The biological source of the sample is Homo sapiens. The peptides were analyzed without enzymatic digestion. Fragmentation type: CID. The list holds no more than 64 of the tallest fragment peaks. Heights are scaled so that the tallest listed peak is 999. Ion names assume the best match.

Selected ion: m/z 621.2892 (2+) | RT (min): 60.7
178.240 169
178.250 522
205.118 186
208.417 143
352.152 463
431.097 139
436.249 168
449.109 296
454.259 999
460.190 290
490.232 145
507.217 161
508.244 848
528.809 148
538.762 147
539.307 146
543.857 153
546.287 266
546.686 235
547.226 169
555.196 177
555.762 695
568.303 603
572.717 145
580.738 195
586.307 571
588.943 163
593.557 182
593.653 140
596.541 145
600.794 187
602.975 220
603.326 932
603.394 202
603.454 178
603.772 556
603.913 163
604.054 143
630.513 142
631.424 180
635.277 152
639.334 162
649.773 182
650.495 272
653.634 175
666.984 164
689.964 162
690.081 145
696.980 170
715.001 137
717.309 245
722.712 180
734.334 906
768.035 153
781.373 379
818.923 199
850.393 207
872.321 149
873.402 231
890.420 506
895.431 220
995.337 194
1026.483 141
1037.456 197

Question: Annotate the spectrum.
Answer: y2 +SV at 205.118, y3 +M[Oxidation] at 352.152, y5 +GV at 508.244, y8 +DNL at 850.393, b6 at 734.334, b8 +GV at 890.420, b9 +M[Oxidation] at 1037.456, y5-H2O at 490.232, b6-NH3 at 717.309, b8-NH3 at 873.402

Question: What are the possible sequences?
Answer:
1) YVEDNLGVM[Oxidation]SV, probability 0.99